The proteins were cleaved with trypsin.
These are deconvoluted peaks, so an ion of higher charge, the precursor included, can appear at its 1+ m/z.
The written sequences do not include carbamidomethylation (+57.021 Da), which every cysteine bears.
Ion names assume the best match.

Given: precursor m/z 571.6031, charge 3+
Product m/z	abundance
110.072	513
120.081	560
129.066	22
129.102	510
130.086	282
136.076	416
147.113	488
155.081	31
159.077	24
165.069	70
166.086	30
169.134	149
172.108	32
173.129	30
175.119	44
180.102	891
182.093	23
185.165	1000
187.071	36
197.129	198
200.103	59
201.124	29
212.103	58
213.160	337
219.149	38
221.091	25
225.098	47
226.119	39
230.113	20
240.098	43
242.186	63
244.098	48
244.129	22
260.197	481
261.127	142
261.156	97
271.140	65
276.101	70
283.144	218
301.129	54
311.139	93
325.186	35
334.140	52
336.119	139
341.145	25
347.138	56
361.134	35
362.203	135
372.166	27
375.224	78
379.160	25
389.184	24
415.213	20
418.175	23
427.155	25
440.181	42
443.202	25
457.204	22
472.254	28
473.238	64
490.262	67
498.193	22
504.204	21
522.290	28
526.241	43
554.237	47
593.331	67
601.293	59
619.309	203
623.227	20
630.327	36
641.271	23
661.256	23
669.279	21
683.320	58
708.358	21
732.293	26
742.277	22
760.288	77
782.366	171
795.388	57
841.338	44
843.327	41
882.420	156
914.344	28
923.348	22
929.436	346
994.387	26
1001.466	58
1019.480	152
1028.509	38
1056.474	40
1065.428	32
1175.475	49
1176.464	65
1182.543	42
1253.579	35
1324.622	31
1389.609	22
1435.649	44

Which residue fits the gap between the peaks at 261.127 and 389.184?
Gap of 128.057 observed, consistent with residue mass 128.059 for glutamine (Q).

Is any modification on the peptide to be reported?
Modified: yes (oxidation on M2).

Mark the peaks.
147.11 -> y1 | 260.20 -> y2 | 375.22 -> y3 | 522.29 -> y4 | 593.33 -> y5 | 708.36 -> y6 | 795.39 -> y7 | 882.42 -> y8 | 1019.48 -> y9 | 1182.54 -> y10 | 1253.58 -> y11 | 1324.62 -> y12 | 261.13 -> b2 | 389.18 -> b3 | 129.10 -> y1-H2O | 130.09 -> y1-NH3 | 242.19 -> y2-H2O | 1001.47 -> y9-H2O | 1435.65 -> y13-NH3 | 197.13 -> b2-CH4SO | 325.19 -> b3-CH4SO | 630.33 -> b6-CH4SO | 1056.47 -> b10-CH4SO | 1389.61 -> b13-CH4SO | 271.14 -> QAA internal | 334.14 -> DAF internal | 347.14 -> M[Oxidation]QA internal | 361.13 -> SSDA internal | 372.17 -> AYH internal | 418.18 -> M[Oxidation]QAA internal | 427.16 -> HSSD internal | 443.20 -> AAYH internal | 110.07 -> imm. H | 120.08 -> imm. F | 136.08 -> imm. Y

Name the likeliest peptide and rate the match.
LM[Oxidation]QAAYHSSDAFDLK 0.99